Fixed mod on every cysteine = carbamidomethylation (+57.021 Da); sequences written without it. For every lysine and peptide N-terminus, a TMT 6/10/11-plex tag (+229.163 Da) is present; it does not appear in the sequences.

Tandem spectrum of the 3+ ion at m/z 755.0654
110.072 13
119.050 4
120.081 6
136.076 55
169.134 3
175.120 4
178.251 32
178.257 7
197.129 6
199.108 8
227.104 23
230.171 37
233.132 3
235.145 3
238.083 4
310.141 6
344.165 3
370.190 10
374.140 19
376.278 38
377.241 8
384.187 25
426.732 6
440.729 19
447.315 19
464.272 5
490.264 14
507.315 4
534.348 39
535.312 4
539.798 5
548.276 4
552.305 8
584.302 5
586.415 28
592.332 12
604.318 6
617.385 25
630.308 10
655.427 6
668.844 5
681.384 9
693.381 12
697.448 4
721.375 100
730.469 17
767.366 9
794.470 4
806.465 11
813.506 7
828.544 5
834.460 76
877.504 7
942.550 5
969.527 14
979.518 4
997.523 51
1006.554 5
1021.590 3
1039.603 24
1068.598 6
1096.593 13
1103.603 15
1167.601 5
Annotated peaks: 376.278 (y1 +K), 447.315 (y2 +A), 534.348 (y3 +S), 681.384 (y4 +M(ox)), 794.470 (y5 +L), 1167.601 (y8 +PEM(ox)), 584.302 (y8 2+), 377.241 (b1 +F), 464.272 (b2 +S), 535.312 (b3 +A), 592.332 (b4 +G), 721.375 (b5 +E), 834.460 (b6 +I), 997.523 (b7 +Y), 1096.593 (b8 +V), 617.385 (y4-CH4SO), 730.469 (y5-CH4SO), 877.504 (y6-CH4SO), 1006.554 (y7-CH4SO), 1103.603 (y8-CH4SO), 552.305 (y8-CH4SO 2+), 979.518 (b7-H2O), 507.315 (a3), 693.381 (a5), 806.465 (a6), 969.527 (a7), 1068.598 (a8), 169.134 (int VP-CO), 197.129 (int VP), 199.108 (int PE-CO), 227.104 (int PE), 374.140 (int PEM(ox)), 120.081 (imm. F), 136.076 (imm. Y), 230.171 (whole tag)
Peptide matches:
1) FSAGEIYVPEM(ox)LM(ox)SAK	confident, 99%
PTMs: oxidation on M11 and oxidation on M13
Calculated mass: 2262.1682 Da
Precursor mass error: +2.7 ppm
Cleavages seen: 13 of 15
Neutral mass: 2262.174 Da
Residues the ladder does not order: P9-M11

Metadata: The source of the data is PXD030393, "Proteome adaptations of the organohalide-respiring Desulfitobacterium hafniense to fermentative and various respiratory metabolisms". The sample under study is from Desulfitobacterium hafniense DCB-2. Experimental condition: strain: DCB-2; material: cells; extract: OFF-Gel peptide fraction; fraction: 02. For digestion, trypsin was used. Fragmentation was carried out by HCD, with Orbitrap Fusion Lumos as the instrument.